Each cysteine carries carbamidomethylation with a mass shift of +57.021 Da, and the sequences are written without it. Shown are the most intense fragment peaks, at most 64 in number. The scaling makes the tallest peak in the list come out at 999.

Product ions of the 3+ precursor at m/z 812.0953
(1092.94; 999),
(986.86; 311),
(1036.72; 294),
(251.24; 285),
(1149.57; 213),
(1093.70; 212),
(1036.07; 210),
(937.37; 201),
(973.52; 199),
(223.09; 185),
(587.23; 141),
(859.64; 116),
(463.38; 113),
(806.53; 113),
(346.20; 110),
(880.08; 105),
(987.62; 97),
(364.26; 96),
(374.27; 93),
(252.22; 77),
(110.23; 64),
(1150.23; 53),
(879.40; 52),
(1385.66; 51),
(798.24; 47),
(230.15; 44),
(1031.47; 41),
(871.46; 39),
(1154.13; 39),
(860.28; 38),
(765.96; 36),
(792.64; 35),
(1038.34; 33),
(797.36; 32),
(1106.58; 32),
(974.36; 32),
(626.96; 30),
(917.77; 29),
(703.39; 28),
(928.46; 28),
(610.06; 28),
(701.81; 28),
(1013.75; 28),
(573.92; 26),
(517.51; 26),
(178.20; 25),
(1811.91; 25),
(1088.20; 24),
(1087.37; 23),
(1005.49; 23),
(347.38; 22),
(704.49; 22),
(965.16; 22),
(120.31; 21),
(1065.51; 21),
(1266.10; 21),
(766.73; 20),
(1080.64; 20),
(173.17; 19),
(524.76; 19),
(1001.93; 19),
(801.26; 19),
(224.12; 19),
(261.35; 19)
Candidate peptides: {"HLLVVDQVENDAREITLDQAR": "very strong, 99%"}
Mods: none; Error: +1.2 ppm; Intensity explained: 61%; Backbone bonds with an ion: 12 of 20; Source protein: Transcription termination/antitermination protein NusA (nusA, A0A2N9AQV6); Location: 67-87; Protein's organism: Methylorubrum extorquens; Order not shown by the fragments: Q7-V8, N10-D11, A12-I15, T16-L17, Q19-R21
Identified fragments:
(1092.94; 999) y19^2+,
(986.86; 311) y17^2+,
(1036.72; 294) ?,
(251.24; 285) b2,
(1149.57; 213) y20^2+,
(1093.70; 212) ?,
(1036.07; 210) y18^2+,
(937.37; 201) y16^2+,
(973.52; 199) b17^2+,
(223.09; 185) a2,
(587.23; 141) y10^2+,
(859.64; 116) ?,
(463.38; 113) b4,
(806.53; 113) ?,
(346.20; 110) b3-H2O,
(880.08; 105) ?,
(987.62; 97) ?,
(364.26; 96) b3,
(374.27; 93) y3,
(252.22; 77) ?,
(110.23; 64) ?,
(1150.23; 53) ?,
(879.40; 52) y15^2+,
(1385.66; 51) ?,
(798.24; 47) ?,
(230.15; 44) ?,
(1031.47; 41) b18^2+,
(871.46; 39) ?,
(1154.13; 39) ?,
(860.28; 38) ?,
(765.96; 36) y13^2+,
(792.64; 35) ?,
(1038.34; 33) ?,
(797.36; 32) ?,
(1106.58; 32) ?,
(974.36; 32) ?,
(626.96; 30) ?,
(917.77; 29) ?,
(703.39; 28) y6,
(928.46; 28) ?,
(610.06; 28) ?,
(701.81; 28) y12^2+,
(1013.75; 28) ?,
(573.92; 26) ?,
(517.51; 26) b9^2+,
(178.20; 25) ?,
(1811.91; 25) ?,
(1088.20; 24) ?,
(1087.37; 23) ?,
(1005.49; 23) ?,
(347.38; 22) ?,
(704.49; 22) ?,
(965.16; 22) ?,
(120.31; 21) ?,
(1065.51; 21) ?,
(1266.10; 21) ?,
(766.73; 20) ?,
(1080.64; 20) ?,
(173.17; 19) ?,
(524.76; 19) ?,
(1001.93; 19) ?,
(801.26; 19) ?,
(224.12; 19) ?,
(261.35; 19) ?

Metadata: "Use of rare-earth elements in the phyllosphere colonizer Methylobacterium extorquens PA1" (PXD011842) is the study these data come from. organism=Methylorubrum extorquens PA1. The protease used was trypsin. Mass spectrometer: Orbitrap Fusion. Fragmentation method: HCD. Fragment m/z values are accurate only to about 0.5.